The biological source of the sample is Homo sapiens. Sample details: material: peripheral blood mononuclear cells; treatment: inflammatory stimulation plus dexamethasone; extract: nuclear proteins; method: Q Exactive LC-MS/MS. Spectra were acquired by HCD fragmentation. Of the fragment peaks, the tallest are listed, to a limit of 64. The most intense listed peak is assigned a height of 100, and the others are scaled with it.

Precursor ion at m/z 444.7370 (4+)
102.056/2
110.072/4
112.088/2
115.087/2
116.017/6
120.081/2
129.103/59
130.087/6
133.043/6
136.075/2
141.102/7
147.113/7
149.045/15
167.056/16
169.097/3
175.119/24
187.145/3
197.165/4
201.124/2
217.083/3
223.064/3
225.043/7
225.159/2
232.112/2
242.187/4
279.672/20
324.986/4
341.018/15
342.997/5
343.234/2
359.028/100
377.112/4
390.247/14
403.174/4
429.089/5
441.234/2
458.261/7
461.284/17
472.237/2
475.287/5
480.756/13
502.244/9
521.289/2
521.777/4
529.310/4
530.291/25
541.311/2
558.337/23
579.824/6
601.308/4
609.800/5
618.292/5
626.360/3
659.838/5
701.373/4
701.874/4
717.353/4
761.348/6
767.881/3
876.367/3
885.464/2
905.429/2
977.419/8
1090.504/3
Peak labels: 175.12 y1 +R | 390.25 y3 +SK | 461.28 y4 +A | 558.34 y5 +P | 279.67 y5^2 | 480.76 y8^2 +MRD | 530.29 y9^2 +V | 579.82 y10^2 +V | 659.84 y11^2 +C[+57.0215] | 767.88 y13^2 +TD | 242.19 b2 +KL | 343.23 b3 +T | 458.26 b4 +D | 618.29 b5 +C[+57.0215] | 609.80 b10^2 | 541.31 y5-NH3 | 521.29 y9-H2O^2 | 521.78 y9-NH3^2 | 225.16 b2-NH3 | 441.23 b4-NH3 | 377.11 TDC[+57.0215] internal | 403.17 MRD internal | 502.24 VMRD internal | 112.09 imm R-NH3 | 133.04 imm C(cam)
Possible sequences:
#1 KLTDC[+57.0215]VVMRDPASKR 0.99
Theoretical neutral mass: 1774.9182 Da | Precursor mass error: +0.4 ppm | Explained intensity: 38% | Cleavages seen: 10 of 14 | Organism: Homo sapiens | Neutral mass: 1774.919 Da | Order not fixed by the main ion series: K1-L2, M8-D10, S13-K14